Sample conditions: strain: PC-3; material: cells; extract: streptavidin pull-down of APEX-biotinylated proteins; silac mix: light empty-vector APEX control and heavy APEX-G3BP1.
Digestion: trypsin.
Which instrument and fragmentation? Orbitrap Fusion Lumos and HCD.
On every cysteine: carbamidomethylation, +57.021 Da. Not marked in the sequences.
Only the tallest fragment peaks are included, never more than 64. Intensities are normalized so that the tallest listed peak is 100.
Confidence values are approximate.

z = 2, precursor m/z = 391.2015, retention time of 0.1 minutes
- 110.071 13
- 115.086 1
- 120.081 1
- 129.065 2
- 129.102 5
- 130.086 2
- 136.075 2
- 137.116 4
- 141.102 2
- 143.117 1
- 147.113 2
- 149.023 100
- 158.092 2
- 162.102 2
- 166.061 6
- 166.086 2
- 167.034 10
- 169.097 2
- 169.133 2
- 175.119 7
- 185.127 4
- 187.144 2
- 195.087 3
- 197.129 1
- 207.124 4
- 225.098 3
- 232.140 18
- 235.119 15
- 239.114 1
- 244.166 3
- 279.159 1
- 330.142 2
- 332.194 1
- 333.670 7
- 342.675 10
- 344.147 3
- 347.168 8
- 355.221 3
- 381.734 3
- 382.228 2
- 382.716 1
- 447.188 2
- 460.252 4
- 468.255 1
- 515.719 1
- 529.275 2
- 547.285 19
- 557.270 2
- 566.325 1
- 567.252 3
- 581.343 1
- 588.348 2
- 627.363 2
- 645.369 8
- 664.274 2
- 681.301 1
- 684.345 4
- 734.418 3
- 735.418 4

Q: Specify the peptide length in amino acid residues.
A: Residues: 7.

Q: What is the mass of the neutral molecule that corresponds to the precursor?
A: The m/z less the proton mass (1.00728), all multiplied by 2, is 780.388 Da.

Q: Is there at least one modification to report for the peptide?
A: No.

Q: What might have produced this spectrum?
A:
1. PHSIDGR (confidence 99%)

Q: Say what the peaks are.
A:
mz,ion
110.071,imm H
158.092,y(1)-NH3
175.119,y(1)
207.124,a(2)
232.140,y(2)
235.119,b(2)
330.142,y(3)-NH3
333.670,y(6)-H2O++
342.675,y(6)++
347.168,y(3)
460.252,y(4)
529.275,y(5)-H2O
547.285,y(5)
684.345,y(6)

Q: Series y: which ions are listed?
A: y1, y2, y3, y4, y5 and y6.

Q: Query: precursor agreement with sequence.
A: Calculation gives m/z 391.2012, hence an error of +0.8 ppm.

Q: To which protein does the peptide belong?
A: Heterogeneous nuclear ribonucleoproteins A2/B1 (HNRNPA2B1, P22626), residues 83 to 89.

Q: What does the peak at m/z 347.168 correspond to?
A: What appears at m/z 347.168 is y(3), namely the last 3 residues (DGR), charge 1+.